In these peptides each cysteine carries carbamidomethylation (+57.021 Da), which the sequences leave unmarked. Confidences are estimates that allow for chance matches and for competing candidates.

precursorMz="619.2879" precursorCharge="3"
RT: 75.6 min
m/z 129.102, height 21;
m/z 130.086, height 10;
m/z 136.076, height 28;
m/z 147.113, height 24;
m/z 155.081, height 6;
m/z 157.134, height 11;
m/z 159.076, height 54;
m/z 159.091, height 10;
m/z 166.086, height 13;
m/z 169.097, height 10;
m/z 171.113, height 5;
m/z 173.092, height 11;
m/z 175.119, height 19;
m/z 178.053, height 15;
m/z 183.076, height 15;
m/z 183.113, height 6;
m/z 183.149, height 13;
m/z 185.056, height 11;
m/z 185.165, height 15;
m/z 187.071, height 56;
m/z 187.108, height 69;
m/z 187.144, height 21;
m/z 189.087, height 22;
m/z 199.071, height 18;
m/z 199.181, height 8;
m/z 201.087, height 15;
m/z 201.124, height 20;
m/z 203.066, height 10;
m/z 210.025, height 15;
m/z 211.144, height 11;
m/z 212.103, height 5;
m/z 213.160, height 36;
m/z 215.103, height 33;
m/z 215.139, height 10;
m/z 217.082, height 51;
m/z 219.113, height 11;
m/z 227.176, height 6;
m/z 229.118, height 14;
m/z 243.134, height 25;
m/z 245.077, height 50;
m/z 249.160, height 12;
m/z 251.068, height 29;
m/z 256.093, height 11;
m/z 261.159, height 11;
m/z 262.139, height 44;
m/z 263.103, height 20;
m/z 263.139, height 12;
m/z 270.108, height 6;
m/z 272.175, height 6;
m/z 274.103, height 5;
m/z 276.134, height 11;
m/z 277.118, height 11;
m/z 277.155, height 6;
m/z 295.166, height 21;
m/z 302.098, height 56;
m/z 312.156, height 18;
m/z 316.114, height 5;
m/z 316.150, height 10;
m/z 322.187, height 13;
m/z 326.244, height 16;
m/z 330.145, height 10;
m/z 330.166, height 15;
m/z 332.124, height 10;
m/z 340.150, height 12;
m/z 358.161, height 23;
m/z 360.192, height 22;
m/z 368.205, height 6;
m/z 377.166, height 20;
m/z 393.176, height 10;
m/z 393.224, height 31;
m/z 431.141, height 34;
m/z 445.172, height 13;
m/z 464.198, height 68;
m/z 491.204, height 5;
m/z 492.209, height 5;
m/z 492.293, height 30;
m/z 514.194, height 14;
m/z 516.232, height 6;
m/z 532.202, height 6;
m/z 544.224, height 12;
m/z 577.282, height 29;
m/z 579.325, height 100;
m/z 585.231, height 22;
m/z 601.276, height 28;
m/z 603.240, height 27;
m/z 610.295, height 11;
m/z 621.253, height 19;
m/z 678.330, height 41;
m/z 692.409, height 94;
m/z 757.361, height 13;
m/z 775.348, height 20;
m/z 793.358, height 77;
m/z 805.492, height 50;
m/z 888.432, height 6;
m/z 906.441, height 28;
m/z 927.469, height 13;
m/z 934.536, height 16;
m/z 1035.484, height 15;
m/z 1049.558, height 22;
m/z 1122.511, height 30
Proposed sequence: EAFDSAISELDTLSDDK
How sure: 0.99
Modified residues: none
Formula: C78H122N18O34
Calculated monoisotopic mass: 1854.8371 Da
Precursor mass error: +2.6 ppm
Matched intensity: 31%
Bond coverage: 12 of 16
Source protein: 14-3-3 domain-containing protein (PLOB_00047453, A0ABN8PSX7)
Protein's organism: Porites lobata
Observed mass: 1854.842 Da
Order not shown by the fragments: E1-A2, F3-A6
Annotation:
| m/z | ion |
|---|---|
| 129.10 | y1-H2O |
| 130.09 | y1-NH3 |
| 147.11 | y1 |
| 173.09 | a2 |
| 183.08 | b2-H2O |
| 189.09 | y3²⁺ |
| 201.09 | b2 |
| 256.09 | internal DSA-H2O |
| 262.14 | y2 |
| 274.10 | internal DSA |
| 312.16 | internal ISE-H2O |
| 316.15 | internal LSD |
| 330.15 | b3-H2O |
| 330.17 | internal ISE |
| 340.15 | internal ELD-H2O |
| 358.16 | internal ELD |
| 377.17 | y3 |
| 445.17 | b4-H2O |
| 464.20 | y4 |
| 532.20 | b5-H2O |
| 577.28 | y5 |
| 603.24 | b6-H2O |
| 621.25 | b6 |
| 678.33 | y6 |
| 775.35 | y7-H2O |
| 793.36 | y7 |
| 888.43 | y8-H2O |
| 906.44 | y8 |
| 1035.48 | y9 |
| 1122.51 | y10 |
Likely co-fragmented peptide: DADELLSVAFR (2+), giving y1 175.12, b2 187.07, b3 302.10, y2 322.19, y3 393.22, b4 431.14, y4 492.29, b5 544.22, y5 579.33, y6 692.41, y7 805.49, y8 934.54, y9 1049.56

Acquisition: The sample was taken from Porites lobata. The sample: material: coral fragment; extract: host S9 post-mitochondrial protein fraction, tryptic digest. Cleaved with trypsin. The fragmentation method was HCD, and the measurements were made on Q Exactive.